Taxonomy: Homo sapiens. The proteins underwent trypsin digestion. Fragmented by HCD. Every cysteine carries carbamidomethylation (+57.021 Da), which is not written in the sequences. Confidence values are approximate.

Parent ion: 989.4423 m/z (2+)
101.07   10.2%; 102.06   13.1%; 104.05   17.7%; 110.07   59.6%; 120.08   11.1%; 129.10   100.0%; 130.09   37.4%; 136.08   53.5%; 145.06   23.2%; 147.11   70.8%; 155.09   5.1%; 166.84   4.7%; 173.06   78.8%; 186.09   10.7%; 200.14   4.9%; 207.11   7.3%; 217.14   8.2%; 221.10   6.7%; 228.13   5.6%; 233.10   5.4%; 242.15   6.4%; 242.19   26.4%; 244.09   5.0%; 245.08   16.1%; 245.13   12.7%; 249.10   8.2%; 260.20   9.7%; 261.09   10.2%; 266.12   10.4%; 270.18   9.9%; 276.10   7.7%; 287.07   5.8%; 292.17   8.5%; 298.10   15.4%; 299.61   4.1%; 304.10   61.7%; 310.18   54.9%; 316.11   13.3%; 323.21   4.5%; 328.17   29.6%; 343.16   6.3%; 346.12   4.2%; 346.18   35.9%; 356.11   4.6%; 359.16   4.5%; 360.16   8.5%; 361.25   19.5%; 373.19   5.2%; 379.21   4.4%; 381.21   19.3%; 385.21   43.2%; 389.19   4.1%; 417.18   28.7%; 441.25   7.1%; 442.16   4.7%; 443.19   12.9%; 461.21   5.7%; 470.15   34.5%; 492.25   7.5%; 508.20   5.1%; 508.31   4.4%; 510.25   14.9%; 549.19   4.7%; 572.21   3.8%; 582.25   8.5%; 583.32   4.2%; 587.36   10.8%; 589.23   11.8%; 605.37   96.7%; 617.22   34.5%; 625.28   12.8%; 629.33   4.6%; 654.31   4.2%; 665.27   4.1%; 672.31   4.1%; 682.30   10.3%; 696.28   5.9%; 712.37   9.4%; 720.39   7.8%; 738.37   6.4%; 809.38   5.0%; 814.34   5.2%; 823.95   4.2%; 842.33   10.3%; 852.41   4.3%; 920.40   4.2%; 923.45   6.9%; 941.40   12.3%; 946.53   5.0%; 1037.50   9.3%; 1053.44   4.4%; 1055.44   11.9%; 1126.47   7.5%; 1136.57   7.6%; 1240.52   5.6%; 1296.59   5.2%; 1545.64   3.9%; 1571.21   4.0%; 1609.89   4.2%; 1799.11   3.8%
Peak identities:
y1: 147.11
y2: 310.18
y3: 381.21
y4: 510.25
y5: 625.28
y6: 738.37
y7: 852.41
y8: 923.45
y9: 1037.50
y10: 1136.57
y11: 1296.59
b1: 173.06
b2: 304.10
b3: 417.18
b5: 682.30
b6: 842.33
b7: 941.40
b8: 1055.44
b9: 1126.47
b10: 1240.52
y1-H2O: 129.10
y1-NH3: 130.09
y2-H2O: 292.17
y4-H2O: 492.25
b5-NH3: 665.27
a1: 145.06
a2: 276.10
a3: 389.19
internal NA: 186.09
internal NI-CO: 200.14
internal NI: 228.13
internal IQ: 242.15
internal DE: 245.08
internal QH: 266.12
internal HC: 298.10
internal DEA: 316.11
internal NID: 343.16
internal MIQ: 373.19
internal IQH: 379.21
immonium Q: 101.07
immonium E: 102.06
immonium M: 104.05
immonium H: 110.07
immonium Y: 136.08
Interpretation: [Carbamyl]-EMIQHCVNANIDEAYK
P(correct): 0.99
Not ruled out: none
Molecular formula: C82H128N24O29S2 | Order taken from the database: Q4-H5